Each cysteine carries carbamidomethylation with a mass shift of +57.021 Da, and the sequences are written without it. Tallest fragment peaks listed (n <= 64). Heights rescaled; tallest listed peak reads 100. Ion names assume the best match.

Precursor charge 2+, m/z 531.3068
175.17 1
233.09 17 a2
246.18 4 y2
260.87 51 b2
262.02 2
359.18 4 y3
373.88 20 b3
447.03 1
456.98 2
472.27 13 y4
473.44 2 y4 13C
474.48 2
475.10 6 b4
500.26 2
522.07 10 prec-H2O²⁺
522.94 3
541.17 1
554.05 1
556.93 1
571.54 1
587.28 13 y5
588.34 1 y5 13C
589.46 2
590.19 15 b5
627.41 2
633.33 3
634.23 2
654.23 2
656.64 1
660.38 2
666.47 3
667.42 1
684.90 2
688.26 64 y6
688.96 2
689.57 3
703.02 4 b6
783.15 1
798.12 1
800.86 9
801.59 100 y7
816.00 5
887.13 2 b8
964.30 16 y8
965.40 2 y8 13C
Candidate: PYITDILAR
Certainty: 99%
PTMs: none; Molecular formula: C49H80N12O14; Calculated mass: 1060.5917 Da; Precursor error: +6.9 ppm; Explained intensity: 85%; Observed mass: 1060.599 Da

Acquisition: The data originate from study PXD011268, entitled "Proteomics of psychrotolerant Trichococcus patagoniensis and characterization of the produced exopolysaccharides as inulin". The sample was obtained from Trichococcus patagoniensis. The proteins were cleaved with trypsin. The mass spectrometer used was LTQ Orbitrap, with CID as the fragmentation method. Expect fragment mass errors of up to 0.5 m/z.